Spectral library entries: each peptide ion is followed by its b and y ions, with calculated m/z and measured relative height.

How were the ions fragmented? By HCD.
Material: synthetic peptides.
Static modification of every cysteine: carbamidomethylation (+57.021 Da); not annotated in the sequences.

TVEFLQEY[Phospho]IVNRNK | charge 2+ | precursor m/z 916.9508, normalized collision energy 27
	1686.79 3 [b13]
	1632.78 8 [y12]
	1572.75 5 [b12]
	1503.74 14 [y11]
	1356.67 36 [y10]
	1302.60 7 [b10]
	1243.58 48 [y9]
	1203.53 12 [b9]
	1115.52 62 [y8]
	1090.45 12 [b8]
	986.48 49 [y7]
	866.43 14 [y13²⁺]
	847.42 16 [b7]
	843.90 3 [b13²⁺]
	816.89 100 [y12²⁺]
	786.88 5 [b12²⁺]
	752.37 87 [y11²⁺]
	743.45 25 [y6]
	718.38 13 [b6]
	678.84 39 [y10²⁺]
	630.37 37 [y5]
	622.30 13 [y9²⁺]
	590.32 26 [b5]
	531.30 45 [y4]
	477.23 59 [b4]
	417.26 13 [y3]
	330.17 59 [b3]
	261.16 18 [y2]
	201.12 31 [b2]
	147.11 4 [y1]

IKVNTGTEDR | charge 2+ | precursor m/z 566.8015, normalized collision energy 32
	1019.51 3 [y9]
	958.48 1 [b9]
	891.42 100 [y8]
	792.35 54 [y7]
	678.31 16 [y6]
	577.26 15 [y5]
	556.35 1 [b5]
	520.24 2 [y4]
	510.26 57 [y9²⁺]
	455.30 1 [b4]
	341.25 15 [b3]
	290.15 9 [y2]
	242.19 27 [b2]
	175.12 12 [y1]

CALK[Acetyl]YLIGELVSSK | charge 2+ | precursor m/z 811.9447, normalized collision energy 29
	1462.85 1 [y13]
	1391.81 16 [y12]
	1278.73 41 [y11]
	1203.64 1 [b10]
	1108.62 100 [y10]
	961.52 3 [b8]
	945.56 66 [y9]
	904.50 9 [b7]
	832.48 58 [y8]
	791.41 23 [b6]
	719.39 86 [y7]
	696.41 5 [y12²⁺]
	678.33 20 [b5]
	662.37 11 [y6]
	639.87 3 [y11²⁺]
	545.78 1 [b9²⁺]
	533.33 18 [y5]
	515.26 47 [b4]
	420.25 20 [y4]
	345.16 77 [b3]
	321.18 51 [y3]
	234.14 12 [y2]
	232.08 75 [b2]
	147.11 10 [y1]

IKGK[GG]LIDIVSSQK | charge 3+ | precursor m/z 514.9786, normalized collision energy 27
	1002.58 3 [y9]
	995.62 14 [b8]
	889.50 10 [y8]
	882.54 35 [b7]
	776.41 92 [y7]
	767.51 17 [b6]
	715.42 14 [y12²⁺]
	661.39 36 [y6]
	654.43 48 [b5]
	651.37 9 [y11²⁺]
	622.86 2 [y10²⁺]
	548.30 100 [y5]
	547.85 4 [b9²⁺]
	541.35 13 [b4]
	498.32 18 [b8²⁺]
	449.24 85 [y4]
	445.25 3 [y8²⁺]
	441.77 27 [b7²⁺]
	388.71 1 [y7²⁺]
	384.26 17 [b6²⁺]
	362.20 13 [y3]
	331.20 6 [y6²⁺]
	327.72 8 [b5²⁺]
	299.21 2 [b3]
	275.17 4 [y2]
	274.66 6 [y5²⁺]
	271.18 1 [b4²⁺]
	242.19 8 [b2]
	147.11 4 [y1]

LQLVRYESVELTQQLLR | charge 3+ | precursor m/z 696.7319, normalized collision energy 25
	1330.74 12 [b11]
	1217.65 29 [b10]
	1088.61 26 [b9]
	1000.58 32 [y8]
	989.54 15 [b8]
	988.05 12 [y16²⁺]
	924.02 100 [y15²⁺]
	902.51 12 [b7]
	901.00 12 [b15²⁺]
	871.54 44 [y7]
	867.48 32 [y14²⁺]
	844.45 15 [b14²⁺]
	780.43 6 [b13²⁺]
	758.45 79 [y6]
	716.40 15 [b12²⁺]
	665.87 15 [b11²⁺]
	657.40 50 [y5]
	609.33 53 [b10²⁺]
	544.81 6 [b9²⁺]
	529.35 26 [y4]
	500.79 3 [y8²⁺]
	495.27 18 [b8²⁺]
	436.27 15 [y7²⁺]
	401.29 15 [y3]
	379.73 18 [y6²⁺]
	355.23 9 [b3]
	329.21 3 [y5²⁺]
	288.20 21 [y2]
	242.15 41 [b2]
	175.12 18 [y1]